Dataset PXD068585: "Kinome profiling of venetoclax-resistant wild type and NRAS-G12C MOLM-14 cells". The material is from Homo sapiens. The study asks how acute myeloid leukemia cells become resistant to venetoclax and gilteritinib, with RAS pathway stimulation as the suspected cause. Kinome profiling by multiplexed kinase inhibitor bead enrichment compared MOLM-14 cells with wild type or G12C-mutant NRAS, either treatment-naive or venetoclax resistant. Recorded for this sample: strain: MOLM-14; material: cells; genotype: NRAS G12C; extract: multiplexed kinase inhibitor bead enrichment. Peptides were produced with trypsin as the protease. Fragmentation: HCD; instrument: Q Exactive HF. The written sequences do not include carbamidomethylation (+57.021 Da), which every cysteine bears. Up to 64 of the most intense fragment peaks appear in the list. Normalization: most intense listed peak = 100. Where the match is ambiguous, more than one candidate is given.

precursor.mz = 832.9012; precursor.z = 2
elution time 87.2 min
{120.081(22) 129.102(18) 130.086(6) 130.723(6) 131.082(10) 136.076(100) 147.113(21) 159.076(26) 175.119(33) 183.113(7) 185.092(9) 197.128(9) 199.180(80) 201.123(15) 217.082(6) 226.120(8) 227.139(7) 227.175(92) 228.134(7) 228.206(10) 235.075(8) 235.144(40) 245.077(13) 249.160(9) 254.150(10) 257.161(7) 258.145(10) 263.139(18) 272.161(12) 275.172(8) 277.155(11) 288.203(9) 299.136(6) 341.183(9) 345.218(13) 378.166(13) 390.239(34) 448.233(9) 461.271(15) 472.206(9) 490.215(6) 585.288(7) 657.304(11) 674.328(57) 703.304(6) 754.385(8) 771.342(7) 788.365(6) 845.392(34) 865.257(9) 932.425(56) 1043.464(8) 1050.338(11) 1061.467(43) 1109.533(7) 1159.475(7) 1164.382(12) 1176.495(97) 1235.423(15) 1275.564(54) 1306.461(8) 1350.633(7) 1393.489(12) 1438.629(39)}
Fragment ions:
- y1, 175.12
- y2, 288.20
- y3, 448.23
- y5, 674.33
- y6, 788.37
- y7, 845.39
- y8, 932.43
- y9, 1061.47
- y10, 1176.50
- y11, 1275.56
- y12, 1438.63
- b2, 227.18
- b3, 390.24
- y5-NH3, 657.30
- y6-NH3, 771.34
- y9-H2O, 1043.46
- y10-NH3, 1159.48
- a2, 199.18
- internal ES, 217.08
- internal YV-CO, 235.14
- internal DE, 245.08
- internal LY-CO, 249.16
- internal YV, 263.14
- internal LY, 277.16
- internal YVD, 378.17
- imm. Y, 136.08
Peptide candidates: {"ILYVDESGNPECLR": 0.99}
Mods: only the fixed ones | Formula: C71H113N19O25S | Theoretical neutral mass: 1663.7876 Da | Share of listed intensity explained: 69% | Bonds covered: 11 of 13 | From protein: Ribosomal protein S6 kinase alpha-1 (RPS6KA1, Q15418) | Protein positions: 541-554 | Neutral mass: 1663.788 Da | Stretches of unproven order: P10-E11